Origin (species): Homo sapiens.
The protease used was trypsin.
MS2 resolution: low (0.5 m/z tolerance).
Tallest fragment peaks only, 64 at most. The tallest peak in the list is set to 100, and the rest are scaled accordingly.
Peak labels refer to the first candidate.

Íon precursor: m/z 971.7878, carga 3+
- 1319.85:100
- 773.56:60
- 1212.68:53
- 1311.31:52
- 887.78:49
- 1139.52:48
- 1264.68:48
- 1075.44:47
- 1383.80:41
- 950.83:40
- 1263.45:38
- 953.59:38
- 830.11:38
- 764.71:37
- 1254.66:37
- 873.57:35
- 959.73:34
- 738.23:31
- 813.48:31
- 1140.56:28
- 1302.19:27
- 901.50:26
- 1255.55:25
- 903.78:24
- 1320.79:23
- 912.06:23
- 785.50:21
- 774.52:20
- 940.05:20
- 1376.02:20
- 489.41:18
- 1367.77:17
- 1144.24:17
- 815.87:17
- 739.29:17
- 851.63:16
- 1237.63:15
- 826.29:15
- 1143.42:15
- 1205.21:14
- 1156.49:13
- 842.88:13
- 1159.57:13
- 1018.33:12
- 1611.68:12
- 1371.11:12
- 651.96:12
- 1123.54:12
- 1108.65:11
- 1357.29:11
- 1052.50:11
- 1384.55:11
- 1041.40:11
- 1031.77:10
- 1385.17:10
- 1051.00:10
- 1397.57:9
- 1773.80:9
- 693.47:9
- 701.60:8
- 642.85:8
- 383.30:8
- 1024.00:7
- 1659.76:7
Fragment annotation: 1311.31 b24-18^2, 887.78 b16^2, 1139.52 y10, 1075.44 b9 or b20^2, 1263.45 b23^2, 764.71 y6 or b14-18^2, 1254.66 y11, 738.23 b13^2, 813.48 b7, 1140.56 y10+i, 1255.55 y11+i, 785.50 a7, 489.41 y4, 1367.77 y12, 1144.24 y21^2, 851.63 y7, 1237.63 y11-17, 1052.50 y9, 1051.00 y19^2, 383.30 b3, 1659.76 b15
Interpretation: RLLEDGEDFN[Deamidated]LGDALDSSNSM[Oxidation]QTIQK (prob. 50%); alternatively RLLEDGEDFNLGDALDSSNSM[Oxidation]QTIQK via the M+1 peak (prob. 20%)
A deamidated peptide is hard to tell from a heavier isotope of the unmodified one.
Measured neutral mass: 2912.342 Da